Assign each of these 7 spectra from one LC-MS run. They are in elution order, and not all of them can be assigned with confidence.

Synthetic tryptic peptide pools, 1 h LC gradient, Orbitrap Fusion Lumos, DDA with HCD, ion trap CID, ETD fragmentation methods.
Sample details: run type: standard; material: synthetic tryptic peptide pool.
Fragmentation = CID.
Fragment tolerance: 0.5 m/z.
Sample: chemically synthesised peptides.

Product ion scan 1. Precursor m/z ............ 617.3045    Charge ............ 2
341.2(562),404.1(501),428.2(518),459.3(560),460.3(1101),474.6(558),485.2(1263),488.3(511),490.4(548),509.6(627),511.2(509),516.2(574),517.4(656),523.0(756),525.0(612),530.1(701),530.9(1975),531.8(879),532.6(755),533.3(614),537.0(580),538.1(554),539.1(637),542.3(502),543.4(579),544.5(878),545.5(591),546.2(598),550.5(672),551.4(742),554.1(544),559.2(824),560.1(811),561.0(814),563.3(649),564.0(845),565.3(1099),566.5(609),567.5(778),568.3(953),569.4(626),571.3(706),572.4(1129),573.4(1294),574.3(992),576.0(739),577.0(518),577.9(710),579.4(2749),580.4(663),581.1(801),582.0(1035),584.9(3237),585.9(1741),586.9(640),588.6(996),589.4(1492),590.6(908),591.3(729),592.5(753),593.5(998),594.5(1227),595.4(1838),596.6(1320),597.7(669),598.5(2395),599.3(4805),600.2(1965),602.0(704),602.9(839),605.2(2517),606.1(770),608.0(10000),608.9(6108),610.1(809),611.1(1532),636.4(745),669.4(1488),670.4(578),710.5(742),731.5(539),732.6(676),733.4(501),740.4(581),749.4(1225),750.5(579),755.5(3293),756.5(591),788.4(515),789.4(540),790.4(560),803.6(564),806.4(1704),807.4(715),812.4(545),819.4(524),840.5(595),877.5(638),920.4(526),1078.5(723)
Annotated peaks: 608.0 [precursor-H2O^2+], 806.4 [y8 or b9], 669.4 [y7], 485.2 [y5], 749.4 [b8], 565.3 [b6], 636.4 [b7], 1078.5 [b12], 877.5 [y9], 750.5 [b8 isotope], 670.4 [y7 isotope], 920.4 [b10]
Sequence: VGEAAHALGNTGH
How sure: 99%
Theoretical neutral mass: 1232.5898 Da; Precursor error: +3.8 ppm; Bond coverage: 6 of 12; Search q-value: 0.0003; Order not shown by the fragments: V1-A4, A5-H6, G9-N10, T11-G12

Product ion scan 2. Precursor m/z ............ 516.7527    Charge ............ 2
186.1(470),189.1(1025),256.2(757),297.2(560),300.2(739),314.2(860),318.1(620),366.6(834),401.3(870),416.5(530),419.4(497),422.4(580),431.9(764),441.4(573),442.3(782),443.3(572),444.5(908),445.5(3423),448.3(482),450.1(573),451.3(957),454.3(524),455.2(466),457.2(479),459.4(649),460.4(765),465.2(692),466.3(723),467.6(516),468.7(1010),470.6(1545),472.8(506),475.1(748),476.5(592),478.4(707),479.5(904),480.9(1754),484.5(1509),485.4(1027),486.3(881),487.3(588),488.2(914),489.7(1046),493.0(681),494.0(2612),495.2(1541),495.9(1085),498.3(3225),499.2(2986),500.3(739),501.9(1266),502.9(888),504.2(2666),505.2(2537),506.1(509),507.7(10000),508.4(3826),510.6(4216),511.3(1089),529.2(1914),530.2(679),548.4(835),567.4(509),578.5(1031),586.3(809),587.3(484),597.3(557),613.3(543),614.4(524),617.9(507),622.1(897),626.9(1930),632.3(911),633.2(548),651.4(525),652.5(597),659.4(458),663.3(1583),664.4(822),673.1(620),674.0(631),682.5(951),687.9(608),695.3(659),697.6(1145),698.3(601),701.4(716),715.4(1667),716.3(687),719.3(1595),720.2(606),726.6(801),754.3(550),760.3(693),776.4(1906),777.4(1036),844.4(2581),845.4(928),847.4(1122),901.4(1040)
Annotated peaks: 507.7 [precursor-H2O^2+], 504.2 [y5], 844.4 [b9], 529.2 [b6], 715.4 [b8], 719.3 [y7], 847.4 [y9], 511.3 [b6-H2O], 901.4 [b10], 189.1 [y2], 845.4 [b9 isotope], 488.2 [y10^2+], 632.3 [y6], 401.3 [b5], 314.2 [b4], 586.3 [b7], 300.2 [y3-H2O], 716.3 [b8 isotope], 530.2 [b6 isotope], 318.1 [y3], 720.2 [y7 isotope], 297.2 [b4-NH3], 186.1 [b2]
Sequence: GKGASQGEEGL
How sure: 99%
Theoretical neutral mass: 1031.4884 Da; Precursor error: +2.4 ppm; Bond coverage: 9 of 10; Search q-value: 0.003; Order not shown by the fragments: G3-A4

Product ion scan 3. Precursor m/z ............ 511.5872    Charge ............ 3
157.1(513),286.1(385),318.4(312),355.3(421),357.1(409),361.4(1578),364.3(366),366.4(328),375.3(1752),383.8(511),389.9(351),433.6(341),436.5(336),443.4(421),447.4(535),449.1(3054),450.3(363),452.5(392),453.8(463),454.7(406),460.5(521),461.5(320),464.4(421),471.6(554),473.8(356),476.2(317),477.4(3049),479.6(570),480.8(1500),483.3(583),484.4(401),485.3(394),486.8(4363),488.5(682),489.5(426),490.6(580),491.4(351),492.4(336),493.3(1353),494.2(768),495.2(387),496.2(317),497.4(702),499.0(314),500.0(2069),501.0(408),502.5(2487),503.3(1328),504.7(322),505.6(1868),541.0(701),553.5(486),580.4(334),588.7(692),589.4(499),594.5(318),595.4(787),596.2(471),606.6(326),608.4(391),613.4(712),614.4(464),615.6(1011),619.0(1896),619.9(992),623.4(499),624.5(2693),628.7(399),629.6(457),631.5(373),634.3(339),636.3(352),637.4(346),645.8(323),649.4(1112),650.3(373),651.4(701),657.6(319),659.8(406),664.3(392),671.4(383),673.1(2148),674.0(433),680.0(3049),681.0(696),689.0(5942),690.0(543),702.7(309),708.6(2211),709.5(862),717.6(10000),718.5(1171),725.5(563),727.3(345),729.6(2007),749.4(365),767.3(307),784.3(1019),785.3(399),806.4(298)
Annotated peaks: 717.6 [y15^2+], 689.0 [y14^2+], 486.8 [b15^3+], 449.1 [y9^2+ or b14^3+], 680.0 [y14-H2O^2+], 624.5 [y13^2+], 502.5 [b11-H2O^2+], 673.1 [b14^2+], 729.6 [b15^2+], 505.6 [precursor-H2O^3+], 375.3 [b8^2+], 784.3 [y8], 613.4 [y6], 157.1 [b2], 357.1 [b4], 785.3 [y8 isotope], 286.1 [b3], 749.4 [b8], 636.3 [b7], 727.3 [y7], 806.4 [b9]
Sequence: VGEAAHALGNTGHEIG
How sure: 99%
Theoretical neutral mass: 1531.7379 Da; Precursor error: +1.2 ppm; Bond coverage: 10 of 15; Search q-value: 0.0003; Order not shown by the fragments: A5-A7, T11-E14

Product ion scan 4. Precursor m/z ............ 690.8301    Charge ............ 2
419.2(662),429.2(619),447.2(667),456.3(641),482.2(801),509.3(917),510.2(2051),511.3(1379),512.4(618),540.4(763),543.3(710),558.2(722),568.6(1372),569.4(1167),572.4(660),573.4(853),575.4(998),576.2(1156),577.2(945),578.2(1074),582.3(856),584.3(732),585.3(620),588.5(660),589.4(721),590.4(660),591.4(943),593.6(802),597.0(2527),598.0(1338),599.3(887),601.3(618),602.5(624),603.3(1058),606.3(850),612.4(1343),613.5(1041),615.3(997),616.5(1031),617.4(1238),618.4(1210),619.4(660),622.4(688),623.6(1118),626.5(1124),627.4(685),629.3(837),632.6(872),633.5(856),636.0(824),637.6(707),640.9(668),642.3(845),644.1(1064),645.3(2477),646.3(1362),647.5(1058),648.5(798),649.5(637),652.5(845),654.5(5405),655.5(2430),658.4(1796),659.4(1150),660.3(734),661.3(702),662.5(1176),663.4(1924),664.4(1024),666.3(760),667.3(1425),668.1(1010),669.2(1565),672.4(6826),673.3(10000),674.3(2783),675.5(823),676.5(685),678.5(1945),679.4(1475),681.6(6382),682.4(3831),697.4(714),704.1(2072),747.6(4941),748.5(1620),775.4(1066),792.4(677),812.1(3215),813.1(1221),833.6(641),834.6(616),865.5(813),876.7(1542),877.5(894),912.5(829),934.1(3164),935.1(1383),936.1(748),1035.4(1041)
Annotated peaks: 681.6 [precursor-H2O^2+], 578.2 [a5 or y10^2+], 775.4 [y7], 1035.4 [b9], 575.4 [y5], 606.3 [b5], 912.5 [y8], 558.2 [y5-NH3], 589.4 [b5-NH3]
Sequence: PEQNHSLNDQAK
How sure: 80%

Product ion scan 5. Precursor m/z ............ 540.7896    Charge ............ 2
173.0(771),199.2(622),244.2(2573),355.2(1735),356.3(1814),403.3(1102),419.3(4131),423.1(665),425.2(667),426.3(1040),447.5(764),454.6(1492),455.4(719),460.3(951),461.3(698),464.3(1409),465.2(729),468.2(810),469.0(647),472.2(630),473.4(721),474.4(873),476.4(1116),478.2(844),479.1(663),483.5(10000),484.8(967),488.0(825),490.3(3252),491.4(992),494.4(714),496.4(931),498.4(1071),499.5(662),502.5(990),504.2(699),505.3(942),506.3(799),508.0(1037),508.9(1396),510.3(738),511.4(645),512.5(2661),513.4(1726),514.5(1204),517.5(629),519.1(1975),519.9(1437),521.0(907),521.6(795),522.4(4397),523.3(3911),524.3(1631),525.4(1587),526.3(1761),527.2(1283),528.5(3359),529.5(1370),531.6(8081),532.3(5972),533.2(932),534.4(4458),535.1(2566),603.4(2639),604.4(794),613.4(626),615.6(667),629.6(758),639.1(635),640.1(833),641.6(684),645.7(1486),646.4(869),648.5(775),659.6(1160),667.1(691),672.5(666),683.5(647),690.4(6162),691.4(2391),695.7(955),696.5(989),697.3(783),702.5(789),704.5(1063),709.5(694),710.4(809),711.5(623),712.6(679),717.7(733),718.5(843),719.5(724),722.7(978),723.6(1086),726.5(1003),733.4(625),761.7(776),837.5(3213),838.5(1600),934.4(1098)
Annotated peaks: 483.5 [y10^2+], 531.6 [precursor-H2O^2+], 690.4 [y7], 419.3 [y8^2+], 490.3 [y5], 837.5 [y8], 603.4 [y6], 244.2 [b3], 691.4 [y7 isotope], 838.5 [y8 isotope], 403.3 [y4], 934.4 [b10], 491.4 [y5 isotope], 478.2 [b5], 604.4 [y6 isotope], 173.0 [b2], 473.4 [y5-NH3], 472.2 [y5-H2O]
Sequence: DGAFSLSGKAK
How sure: 99%
Theoretical neutral mass: 1079.5611 Da; Precursor error: +3.3 ppm; Bond coverage: 8 of 10; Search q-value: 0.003; Order not shown by the fragments: G8-A10

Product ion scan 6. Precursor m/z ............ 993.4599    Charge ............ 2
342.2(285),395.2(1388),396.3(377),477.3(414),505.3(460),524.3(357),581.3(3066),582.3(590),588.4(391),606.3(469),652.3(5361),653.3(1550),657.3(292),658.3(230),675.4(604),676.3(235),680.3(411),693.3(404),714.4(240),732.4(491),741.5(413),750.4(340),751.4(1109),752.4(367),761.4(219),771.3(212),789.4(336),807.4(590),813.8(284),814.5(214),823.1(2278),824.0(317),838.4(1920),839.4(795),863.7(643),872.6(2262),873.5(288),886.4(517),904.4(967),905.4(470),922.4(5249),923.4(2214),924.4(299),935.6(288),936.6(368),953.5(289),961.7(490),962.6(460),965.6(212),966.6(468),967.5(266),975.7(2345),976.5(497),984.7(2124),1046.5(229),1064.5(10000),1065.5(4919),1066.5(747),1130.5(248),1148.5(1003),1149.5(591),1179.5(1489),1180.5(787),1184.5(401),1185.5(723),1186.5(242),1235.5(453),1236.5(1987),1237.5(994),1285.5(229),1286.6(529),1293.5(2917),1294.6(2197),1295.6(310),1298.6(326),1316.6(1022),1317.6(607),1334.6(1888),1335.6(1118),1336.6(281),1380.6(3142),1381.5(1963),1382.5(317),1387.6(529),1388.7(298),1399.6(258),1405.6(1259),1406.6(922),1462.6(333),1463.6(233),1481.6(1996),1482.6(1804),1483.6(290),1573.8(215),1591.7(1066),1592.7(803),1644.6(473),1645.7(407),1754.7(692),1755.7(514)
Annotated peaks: 1064.5 [y10], 652.3 [y6], 922.4 [b9], 1065.5 [y10 isotope], 1380.6 [y14], 581.3 [y5], 1293.5 [y13], 823.1 [y16^2+], 872.6 [y17^2+], 923.4 [b9 isotope], 1294.6 [y13 isotope], 984.7 [precursor-H2O^2+], 1481.6 [y15], 1236.5 [y12], 1381.5 [y14 isotope], 838.4 [y8], 1334.6 [b13], 1482.6 [y15 isotope], 653.3 [y6 isotope], 1179.5 [y11], 395.2 [y3], 1405.6 [b14], 1335.6 [b13 isotope], 751.4 [y7], 1591.7 [b16], 1316.6 [b13-H2O], 1148.5 [b11], 1237.5 [y12 isotope], 904.4 [b9-H2O], 1406.6 [b14 isotope], 1592.7 [b16 isotope], 839.4 [y8 isotope], 1180.5 [y11 isotope], 1754.7 [b17], 1317.6 [b13-H2O isotope], 675.4 [b6-H2O], 1149.5 [b11 isotope], 582.3 [y5 isotope], 807.4 [b8], 1387.6 [b14-H2O], 1755.7 [b17 isotope], 1644.6 [y16], 905.4 [b9-H2O isotope], 606.3 [b5], 505.3 [b4], 1235.5 [b12], 477.3 [a4], 1645.7 [y16 isotope], 693.3 [b6], 588.4 [b5-H2O], 396.3 [y3 isotope], 752.4 [y7 isotope], 524.3 [y4], 750.4 [b7], 789.4 [b8-H2O], 1462.6 [b15], 1388.7 [b14-H2O isotope], 342.2 [b3], 1130.5 [b11-H2O], 1046.5 [y10-H2O], 1573.8 [b16-H2O]
Sequence: LEVYTSGGDPESVAGEYGR
How sure: 99%
Theoretical neutral mass: 1984.9014 Da; Precursor error: +1.9 ppm; Bond coverage: 15 of 18; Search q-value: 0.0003; Order not shown by the fragments: L1-E2, P10-E11, G18-R19

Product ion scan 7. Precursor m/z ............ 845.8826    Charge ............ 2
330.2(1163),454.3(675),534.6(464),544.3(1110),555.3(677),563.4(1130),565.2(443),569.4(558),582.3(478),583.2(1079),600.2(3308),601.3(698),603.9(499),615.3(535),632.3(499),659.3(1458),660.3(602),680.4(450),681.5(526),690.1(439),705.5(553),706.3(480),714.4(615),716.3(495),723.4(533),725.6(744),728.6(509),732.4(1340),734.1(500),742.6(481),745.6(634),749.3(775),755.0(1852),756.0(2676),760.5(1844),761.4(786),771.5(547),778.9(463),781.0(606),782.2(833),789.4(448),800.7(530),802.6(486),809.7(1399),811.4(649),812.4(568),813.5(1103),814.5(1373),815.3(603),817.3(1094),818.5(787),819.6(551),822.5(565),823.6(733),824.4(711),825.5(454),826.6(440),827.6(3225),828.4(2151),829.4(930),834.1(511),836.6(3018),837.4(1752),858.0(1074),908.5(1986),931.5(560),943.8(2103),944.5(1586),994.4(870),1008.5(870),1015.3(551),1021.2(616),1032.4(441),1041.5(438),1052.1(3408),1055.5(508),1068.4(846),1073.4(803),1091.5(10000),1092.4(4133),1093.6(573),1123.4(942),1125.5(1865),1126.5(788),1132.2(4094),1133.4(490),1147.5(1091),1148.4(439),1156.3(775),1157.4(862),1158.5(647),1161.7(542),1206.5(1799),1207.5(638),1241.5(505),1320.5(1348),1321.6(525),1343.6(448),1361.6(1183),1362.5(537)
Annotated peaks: 1091.5 [y10], 1092.4 [y10 isotope], 600.2 [b6], 836.6 [precursor-H2O^2+], 760.5 [y7], 1206.5 [y11], 659.3 [y6], 1320.5 [y12], 1361.6 [b13], 330.2 [y3], 544.3 [y5], 1147.5 [b11], 583.2 [b6-NH3], 994.4 [y9], 1073.4 [y10-H2O], 761.4 [y7 isotope], 601.3 [b6 isotope], 1207.5 [y11 isotope], 660.3 [y6 isotope], 931.5 [b9], 1362.5 [b13 isotope], 1321.6 [y12 isotope], 582.3 [b6-H2O], 680.4 [b7-NH3], 1343.6 [b13-H2O], 1032.4 [b10], 1148.4 [b11 isotope]
Sequence: LGAENDPFSTDTLSSH
How sure: 99%
Theoretical neutral mass: 1689.7482 Da; Precursor error: +1.4 ppm; Bond coverage: 8 of 15; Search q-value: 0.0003; Order not shown by the fragments: L1-E4, F8-S9, T12-L13, S14-H16